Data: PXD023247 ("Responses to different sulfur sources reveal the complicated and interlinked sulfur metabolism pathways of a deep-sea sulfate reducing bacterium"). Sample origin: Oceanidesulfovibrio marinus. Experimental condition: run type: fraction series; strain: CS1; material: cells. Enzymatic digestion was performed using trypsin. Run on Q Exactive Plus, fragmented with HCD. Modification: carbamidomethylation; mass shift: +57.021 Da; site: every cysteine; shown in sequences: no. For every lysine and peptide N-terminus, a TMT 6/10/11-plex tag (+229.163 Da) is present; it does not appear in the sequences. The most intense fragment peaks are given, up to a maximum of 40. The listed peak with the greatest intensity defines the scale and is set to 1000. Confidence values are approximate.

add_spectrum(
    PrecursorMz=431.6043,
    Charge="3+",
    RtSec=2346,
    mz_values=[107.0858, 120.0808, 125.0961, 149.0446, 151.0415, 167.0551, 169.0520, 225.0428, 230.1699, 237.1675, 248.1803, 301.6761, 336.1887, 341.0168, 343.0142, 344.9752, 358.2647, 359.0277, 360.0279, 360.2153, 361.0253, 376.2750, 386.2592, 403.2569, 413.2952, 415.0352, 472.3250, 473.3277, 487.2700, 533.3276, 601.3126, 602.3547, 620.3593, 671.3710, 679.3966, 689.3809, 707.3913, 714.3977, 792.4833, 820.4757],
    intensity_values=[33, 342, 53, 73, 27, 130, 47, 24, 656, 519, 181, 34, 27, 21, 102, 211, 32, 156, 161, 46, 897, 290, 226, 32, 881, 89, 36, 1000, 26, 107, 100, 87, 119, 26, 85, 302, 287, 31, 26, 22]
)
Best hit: GVFSSLPK
ID confidence: near certain
Modified residues: only the fixed ones; Precursor mass error: +0.4 ppm; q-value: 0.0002
Labelled peaks:
473.3277	y2
230.1699	cleaved tag
237.1675	y2²⁺
120.0808	F immonium
689.3809	b5-H2O
376.2750	y1
707.3913	b5
386.2592	b2
620.3593	b4
533.3276	b3
602.3547	b4-H2O
679.3966	a5
358.2647	a2
792.4833	a6
820.4757	b6